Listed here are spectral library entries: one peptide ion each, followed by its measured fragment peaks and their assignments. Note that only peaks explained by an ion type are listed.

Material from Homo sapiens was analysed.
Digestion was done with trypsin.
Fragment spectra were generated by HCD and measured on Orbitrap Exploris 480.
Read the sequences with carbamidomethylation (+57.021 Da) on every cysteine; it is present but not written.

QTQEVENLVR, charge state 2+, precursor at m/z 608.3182
> 175.118,50 = y1
> 212.104,28 = b2-H2O
> 230.114,21 = b2
> 341.146,26 = b3-NH3
> 470.187,33 = b4-NH3
> 501.313,38 = y4
> 599.315,90 = precursor-H2O(2+)
> 630.360,100 = y5
> 729.427,61 = y6
> 858.461,59 = y7
> 986.522,72 = y8
ID confidence: near certain

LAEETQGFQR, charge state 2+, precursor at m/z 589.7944
> 157.134,81 = a2
> 173.093,11 = int. AE-CO
> 175.119,38 = y1
> 185.128,81 = b2
> 201.087,16 = int. AE
> 230.114,9 = int. TQ
> 303.178,12 = y2
> 314.173,12 = b3
> 450.245,9 = y3
> 507.267,68 = y4
> 618.297,14 = y5-NH3
> 635.325,41 = y5
> 736.370,67 = y6
> 847.400,8 = y7-H2O
> 865.419,71 = y7
> 976.452,16 = y8-H2O
> 994.456,100 = y8
> 1065.493,51 = y9
ID confidence: near certain